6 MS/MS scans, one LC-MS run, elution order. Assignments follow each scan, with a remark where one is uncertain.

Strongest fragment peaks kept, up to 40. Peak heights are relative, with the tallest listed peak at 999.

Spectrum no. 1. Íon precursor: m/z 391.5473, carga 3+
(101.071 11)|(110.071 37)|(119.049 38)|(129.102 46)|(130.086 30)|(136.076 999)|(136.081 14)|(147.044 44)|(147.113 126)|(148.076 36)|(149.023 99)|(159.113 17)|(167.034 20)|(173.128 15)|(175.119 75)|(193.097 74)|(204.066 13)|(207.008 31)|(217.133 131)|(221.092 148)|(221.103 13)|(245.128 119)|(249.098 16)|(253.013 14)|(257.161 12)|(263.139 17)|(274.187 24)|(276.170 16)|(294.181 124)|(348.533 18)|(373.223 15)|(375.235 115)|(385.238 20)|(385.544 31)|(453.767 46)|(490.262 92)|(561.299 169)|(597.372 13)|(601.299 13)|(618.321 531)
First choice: EHHLLDRPR (confidence 70%) or EHHILDRPR (confidence 15%)
Leucine and isoleucine cannot be told apart here.
Precursor neutral mass: 1171.620 Da
Fragment assignments, taking the likeliest candidate:
110.07  imm(H)
175.12  y1+
249.10  b2-H2O+
257.16  y6+++
348.53  y8+++
385.24  y6++
385.54  p-H2O+++
453.77  y7++

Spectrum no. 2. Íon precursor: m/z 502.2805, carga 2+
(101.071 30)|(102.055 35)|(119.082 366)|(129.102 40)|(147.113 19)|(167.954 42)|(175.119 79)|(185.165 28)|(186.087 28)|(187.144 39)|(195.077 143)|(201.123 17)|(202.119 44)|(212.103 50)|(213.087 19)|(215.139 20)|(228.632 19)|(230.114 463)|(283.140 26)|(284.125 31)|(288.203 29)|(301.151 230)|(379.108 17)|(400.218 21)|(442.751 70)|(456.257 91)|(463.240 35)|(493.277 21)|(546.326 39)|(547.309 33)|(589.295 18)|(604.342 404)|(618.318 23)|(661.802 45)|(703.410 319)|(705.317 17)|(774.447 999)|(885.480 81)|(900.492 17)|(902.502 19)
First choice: TQAVTSQIR (confidence 99%)
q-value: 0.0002 | Precursor neutral mass: 1002.546 Da | Order not fixed by the main ion series: T5-Q7
Fragment assignments:
101.07  imm(Q)
175.12  y1+
201.12  internal-VT
202.12  a2+
212.10  b2-H2O+
213.09  b2-NH3+
230.11  b2+
283.14  b3-H2O+
284.13  b3-NH3+
288.20  y2+
301.15  b3+
400.22  b4+
442.75  y8-H2O++
493.28  p-H2O++
604.34  y5+
703.41  y6+
774.45  y7+
885.48  y8-NH3+
902.50  y8+

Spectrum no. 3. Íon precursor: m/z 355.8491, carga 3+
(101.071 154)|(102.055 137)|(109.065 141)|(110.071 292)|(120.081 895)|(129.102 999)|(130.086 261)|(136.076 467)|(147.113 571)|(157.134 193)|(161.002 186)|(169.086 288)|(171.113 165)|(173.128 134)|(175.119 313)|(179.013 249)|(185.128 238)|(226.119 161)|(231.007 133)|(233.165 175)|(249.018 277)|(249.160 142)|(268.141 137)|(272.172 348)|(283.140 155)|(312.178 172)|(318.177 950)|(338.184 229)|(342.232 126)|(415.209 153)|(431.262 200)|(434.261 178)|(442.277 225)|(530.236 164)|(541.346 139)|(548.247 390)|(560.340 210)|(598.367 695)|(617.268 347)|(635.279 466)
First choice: ERFDSLGNK (confidence 99%)
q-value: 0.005 | Precursor neutral mass: 1064.525 Da | Order not fixed by the main ion series: E1-D4, G7-N8
Fragment assignments:
102.06  a1+
120.08  imm(F)
129.10  y1-H2O+
130.09  y1-NH3+
147.11  y1+
268.14  b2-H2O+
318.18  y3+
415.21  b3-H2O+
431.26  y4+
530.24  b4-H2O+
548.25  b4+
617.27  b5-H2O+
635.28  b5+

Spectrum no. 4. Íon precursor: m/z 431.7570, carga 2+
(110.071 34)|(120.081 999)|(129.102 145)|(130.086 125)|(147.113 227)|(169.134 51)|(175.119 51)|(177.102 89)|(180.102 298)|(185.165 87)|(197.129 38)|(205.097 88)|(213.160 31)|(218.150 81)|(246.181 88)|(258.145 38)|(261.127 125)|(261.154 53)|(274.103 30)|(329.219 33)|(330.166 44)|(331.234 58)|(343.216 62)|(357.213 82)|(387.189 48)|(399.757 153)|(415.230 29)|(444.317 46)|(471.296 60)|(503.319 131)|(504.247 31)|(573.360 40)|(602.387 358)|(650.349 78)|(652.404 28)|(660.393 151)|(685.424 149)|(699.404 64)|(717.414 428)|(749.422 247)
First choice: IM(ox)VSGLVK (confidence 99%)
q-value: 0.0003 | Precursor neutral mass: 861.499 Da | Order not fixed by the main ion series: S4-G5
Fragment assignments:
129.10  y1-H2O+
130.09  y1-NH3+
147.11  y1+
197.13  b2-CH4SO+
246.18  y2+
258.15  internal-SGL
261.13  b2+
357.21  internal-VSGL
399.76  p-CH4SO++
503.32  y5+
504.25  b5+
602.39  y6+
652.40  b7-CH4SO+
685.42  y7-CH4SO+
749.42  y7+
Likely also present: FGSELLAK (2+, m/z 432.74): b2+ 205.10, y2+ 218.15, y3+ 331.23, y4+ 444.32, y5+ 573.36, y6+ 660.39, y7+ 717.41

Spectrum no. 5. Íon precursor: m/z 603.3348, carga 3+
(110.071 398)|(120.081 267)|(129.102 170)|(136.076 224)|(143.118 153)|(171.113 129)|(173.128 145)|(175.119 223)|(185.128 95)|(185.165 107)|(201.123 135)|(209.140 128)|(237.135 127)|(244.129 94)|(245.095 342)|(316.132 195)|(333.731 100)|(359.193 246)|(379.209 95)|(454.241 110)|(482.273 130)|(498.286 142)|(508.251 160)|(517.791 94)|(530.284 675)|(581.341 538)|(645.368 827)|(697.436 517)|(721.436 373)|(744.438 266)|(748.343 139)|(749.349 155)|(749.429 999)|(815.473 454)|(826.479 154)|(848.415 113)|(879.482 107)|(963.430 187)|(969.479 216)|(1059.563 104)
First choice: DRLPVPAPM(ox)AVGAIQTR (confidence 90%)
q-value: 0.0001 | Precursor neutral mass: 1806.983 Da | Order not fixed by the main ion series: D1-P4, P6-A7, P8-M9, G12-T16
Fragment assignments:
143.12  internal-AV-CO
171.11  internal-AV
175.12  y1+
185.13  internal-AI
245.10  internal-PM(ox)
316.13  internal-APM(ox)
482.27  b4+
498.29  y10-CH4SO++
530.28  y10++
581.34  b5+
645.37  y6+
721.44  a7+
744.44  y7+
749.43  b7+
815.47  y8+
1059.56  y10+

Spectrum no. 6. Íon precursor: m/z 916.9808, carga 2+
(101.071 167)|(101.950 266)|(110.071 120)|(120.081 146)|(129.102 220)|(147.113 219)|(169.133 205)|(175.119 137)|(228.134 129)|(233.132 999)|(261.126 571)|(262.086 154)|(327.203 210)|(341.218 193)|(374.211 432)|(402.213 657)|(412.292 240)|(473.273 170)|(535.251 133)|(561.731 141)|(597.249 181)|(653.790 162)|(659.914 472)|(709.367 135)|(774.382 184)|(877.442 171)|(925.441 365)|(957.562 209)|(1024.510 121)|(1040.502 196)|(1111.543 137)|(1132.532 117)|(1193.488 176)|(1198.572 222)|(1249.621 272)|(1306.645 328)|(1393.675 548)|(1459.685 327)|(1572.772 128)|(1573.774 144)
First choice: LGLGVSGPQVSEGWYGVK (confidence 90%)
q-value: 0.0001 | Precursor neutral mass: 1831.947 Da | Order not fixed by the main ion series: L1-G4, P8-Q9, S11-E12, G13-V17
Fragment assignments:
101.07  imm(Q)
129.10  y1-H2O+
147.11  y1+
228.13  internal-GLG
327.20  internal-GLGV
341.22  b4+
709.37  y6+
925.44  y8+
1024.51  y9+
1249.62  y11+
1306.65  y12+
1393.68  y13+

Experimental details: The digesting enzyme was trypsin. For these measurements the instrument was Orbitrap Exploris 480 and fragmentation was done by HCD.